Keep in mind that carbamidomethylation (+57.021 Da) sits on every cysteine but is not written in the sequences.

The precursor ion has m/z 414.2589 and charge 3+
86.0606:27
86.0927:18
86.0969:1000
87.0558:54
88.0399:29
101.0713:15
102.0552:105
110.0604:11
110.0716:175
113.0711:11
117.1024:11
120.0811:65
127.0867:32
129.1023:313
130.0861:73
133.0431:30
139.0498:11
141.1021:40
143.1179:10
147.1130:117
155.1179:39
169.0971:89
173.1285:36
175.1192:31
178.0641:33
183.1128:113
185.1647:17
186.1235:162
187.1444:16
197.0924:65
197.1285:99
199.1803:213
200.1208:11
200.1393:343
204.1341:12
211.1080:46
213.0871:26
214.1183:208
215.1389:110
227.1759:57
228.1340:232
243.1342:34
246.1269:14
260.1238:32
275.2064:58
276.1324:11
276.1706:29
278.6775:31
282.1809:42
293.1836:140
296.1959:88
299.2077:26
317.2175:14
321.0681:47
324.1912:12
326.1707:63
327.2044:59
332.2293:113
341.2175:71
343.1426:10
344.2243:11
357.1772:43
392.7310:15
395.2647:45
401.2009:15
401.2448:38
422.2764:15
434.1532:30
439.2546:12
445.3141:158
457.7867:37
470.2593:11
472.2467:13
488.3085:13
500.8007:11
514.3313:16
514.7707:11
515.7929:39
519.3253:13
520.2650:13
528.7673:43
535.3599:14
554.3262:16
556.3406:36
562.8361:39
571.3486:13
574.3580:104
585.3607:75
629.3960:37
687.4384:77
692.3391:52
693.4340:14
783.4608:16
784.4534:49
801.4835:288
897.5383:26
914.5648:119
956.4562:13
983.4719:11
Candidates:
1. VNLINLELGKK [0.99]
PTMs: none
Molecular formula: C56H101N15O16
Matched intensity: 69%
Backbone bonds with an ion: 10 of 10
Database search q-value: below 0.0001
From protein: WD repeat-containing protein 61 (NEMVEDRAFT_v1g180603, A7RPT3)
Protein positions: 127-137
Protein's organism: Nematostella vectensis
Neutral mass: 1239.755 Da
Fragment matches: 86.0969 L/I immonium, 87.0558 N immonium, 102.0552 E immonium, 129.1023 y1-H2O, 130.0861 y1-NH3, 147.1130 y1, 186.1235 a2, 197.0924 b2-NH3, 199.1803 LI-CO internal, 200.1393 NL-CO internal, 214.1183 b2, 215.1389 LE-CO internal, 227.1759 LI internal, 228.1340 NL internal, 243.1342 LE internal, 275.2064 y2, 278.6775 y5-H2O++, 299.2077 a3, 327.2044 b3, 332.2293 y3, 341.2175 NLI internal, 344.2243 y6++, 357.1772 NLE internal, 392.7310 y7-NH3++, 401.2448 y7++, 422.2764 b4-H2O, 445.3141 y4, 457.7867 y8++, 470.2593 INLE internal, 514.3313 y9++, 554.3262 b5, 556.3406 y5-H2O, 562.8361 y10-NH3++, 571.3486 y10++, 574.3580 y5, 687.4384 y6, 783.4608 y7-H2O, 784.4534 y7-NH3, 801.4835 y7, 897.5383 y8-NH3, 914.5648 y8

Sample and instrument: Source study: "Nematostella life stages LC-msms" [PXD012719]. The sample analysed here came from Nematostella vectensis. The protease here was trypsin. MS instrument: Q Exactive | fragmentation: HCD.